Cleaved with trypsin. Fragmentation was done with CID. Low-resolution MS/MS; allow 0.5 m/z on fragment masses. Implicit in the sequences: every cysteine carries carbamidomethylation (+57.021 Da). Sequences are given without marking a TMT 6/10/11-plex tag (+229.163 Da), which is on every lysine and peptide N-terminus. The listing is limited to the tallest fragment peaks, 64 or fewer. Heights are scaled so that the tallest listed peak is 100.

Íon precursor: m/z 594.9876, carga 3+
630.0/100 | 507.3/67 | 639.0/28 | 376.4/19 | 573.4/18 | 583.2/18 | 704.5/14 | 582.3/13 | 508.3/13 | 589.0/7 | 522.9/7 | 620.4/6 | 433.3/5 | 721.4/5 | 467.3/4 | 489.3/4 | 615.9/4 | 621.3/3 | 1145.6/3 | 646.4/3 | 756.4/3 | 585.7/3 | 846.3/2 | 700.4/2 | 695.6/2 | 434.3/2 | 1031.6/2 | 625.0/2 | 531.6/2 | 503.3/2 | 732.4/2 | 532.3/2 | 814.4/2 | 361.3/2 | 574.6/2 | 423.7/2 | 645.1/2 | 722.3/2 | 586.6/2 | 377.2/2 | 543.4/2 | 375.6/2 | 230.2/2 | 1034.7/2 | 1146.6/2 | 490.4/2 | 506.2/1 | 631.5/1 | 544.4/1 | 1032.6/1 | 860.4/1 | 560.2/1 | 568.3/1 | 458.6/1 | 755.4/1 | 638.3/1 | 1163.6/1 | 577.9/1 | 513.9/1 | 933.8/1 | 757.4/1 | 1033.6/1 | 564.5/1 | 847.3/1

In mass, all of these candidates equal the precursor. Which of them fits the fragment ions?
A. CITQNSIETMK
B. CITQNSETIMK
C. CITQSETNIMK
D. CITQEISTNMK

Choice B (CITQNSETIMK). b and y ions matched to peaks: 6 for A, 10 for B, 6 for C and 7 for D.

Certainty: very strong
Ion assignments:
| m/z | ion |
|---|---|
| 376.4 | y1 |
| 377.2 | y1 iso1 |
| 467.3 | b6^2 |
| 489.3 | y2-H2O |
| 490.4 | y2-H2O iso1 |
| 503.3 | b2 |
| 507.3 | y2 |
| 508.3 | y2 iso1 |
| 522.9 | b7-H2O^2 |
| 573.4 | b8-H2O^2 |
| 582.3 | b8^2 |
| 589.0 | precursor-H2O^3 |
| 620.4 | y3 |
| 630.0 | b9-H2O^2 |
| 639.0 | b9^2 |
| 704.5 | b10^2 |
| 721.4 | y4 |
| 722.3 | y4 iso1 |
| 846.3 | b5 |
| 847.3 | b5 iso1 |
| 1145.6 | b8-H2O |
| 1146.6 | b8-H2O iso1 |